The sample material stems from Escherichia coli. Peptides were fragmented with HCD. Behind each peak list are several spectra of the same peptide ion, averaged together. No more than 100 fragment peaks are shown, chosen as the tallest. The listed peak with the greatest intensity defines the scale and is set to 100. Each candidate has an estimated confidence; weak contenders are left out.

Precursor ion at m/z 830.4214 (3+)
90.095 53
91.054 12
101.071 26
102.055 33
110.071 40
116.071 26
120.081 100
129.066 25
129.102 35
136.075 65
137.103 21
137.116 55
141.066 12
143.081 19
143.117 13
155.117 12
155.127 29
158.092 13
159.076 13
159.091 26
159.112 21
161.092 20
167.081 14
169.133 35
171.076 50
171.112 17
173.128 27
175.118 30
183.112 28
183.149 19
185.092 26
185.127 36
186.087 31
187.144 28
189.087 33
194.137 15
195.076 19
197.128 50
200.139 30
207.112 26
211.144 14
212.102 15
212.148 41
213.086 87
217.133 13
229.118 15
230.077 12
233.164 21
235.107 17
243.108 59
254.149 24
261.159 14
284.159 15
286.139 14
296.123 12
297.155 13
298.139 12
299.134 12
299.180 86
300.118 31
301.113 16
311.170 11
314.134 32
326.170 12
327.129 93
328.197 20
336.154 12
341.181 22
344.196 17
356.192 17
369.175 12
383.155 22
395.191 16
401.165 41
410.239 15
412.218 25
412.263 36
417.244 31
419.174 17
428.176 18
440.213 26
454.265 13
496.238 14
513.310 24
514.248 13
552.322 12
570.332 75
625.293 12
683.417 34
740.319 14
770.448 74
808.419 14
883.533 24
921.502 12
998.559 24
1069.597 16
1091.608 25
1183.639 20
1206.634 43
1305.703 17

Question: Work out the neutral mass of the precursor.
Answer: 2488.242 Da, where the mass equals 3 times (m/z − 1.00728).

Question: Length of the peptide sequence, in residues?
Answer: Length: 24 residues.

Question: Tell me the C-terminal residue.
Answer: The residue is lysine (K).

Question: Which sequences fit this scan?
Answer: STETLSFTPDNINADISLGTLSGK(+8)
Reliability: 85%
Runners-up: STETISFTPDNINADISLGTLSGK(+8) (confidence 15%)

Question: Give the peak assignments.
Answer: [(102.055, "immonium E"), (120.081, "immonium F"), (137.116, "y1-H2O"), (155.127, "y1"), (161.092, "a2"), (171.076, "b2-H2O"), (189.087, "b2"), (194.137, "y2-H2O"), (212.148, "y2"), (296.123, "internal TPD-H2O"), (299.180, "y3"), (300.118, "b3-H2O"), (301.113, "internal NAD"), (314.134, "internal TPD"), (327.129, "internal PDN"), (336.154, "internal SFT"), (401.165, "b4-H2O"), (412.263, "y4"), (419.174, "b4"), (428.176, "internal TPDN"), (440.213, "internal PDNI"), (513.310, "y5"), (514.248, "b5-H2O"), (552.322, "y6-H2O"), (570.332, "y6"), (625.293, "internal PDNINA"), (683.417, "y7"), (770.448, "y8"), (883.533, "y9"), (998.559, "y10"), (1069.597, "y11"), (1183.639, "y12")]

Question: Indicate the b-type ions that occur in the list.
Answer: b2 and b4.